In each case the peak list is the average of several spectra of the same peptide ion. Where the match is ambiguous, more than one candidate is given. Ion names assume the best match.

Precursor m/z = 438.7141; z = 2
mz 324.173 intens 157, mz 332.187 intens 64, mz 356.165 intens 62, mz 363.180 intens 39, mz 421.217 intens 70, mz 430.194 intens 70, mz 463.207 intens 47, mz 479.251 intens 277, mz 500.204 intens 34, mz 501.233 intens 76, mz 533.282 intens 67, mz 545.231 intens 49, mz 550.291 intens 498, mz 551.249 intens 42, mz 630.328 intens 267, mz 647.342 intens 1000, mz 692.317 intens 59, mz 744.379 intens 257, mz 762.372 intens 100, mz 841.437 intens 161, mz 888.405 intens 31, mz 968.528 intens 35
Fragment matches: 332.187 = y3+, 479.251 = y4+, 550.291 = y5+, 647.342 = y6+, 324.173 = y6++, 762.372 = y7+, 545.231 = b6+, 630.328 = y6-NH3+, 430.194 = p-NH3++, 501.233 = internal PAFNA
Match: GGDPAFNAK
Confidence in the match: 99%
Mods: none | Formula: C38H57N11O13 | Explained intensity: 74% | Bond coverage: 5 of 8 | Order taken from the database: N7-K9

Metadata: Sample: Zea mays. Fragment ions were generated by CID.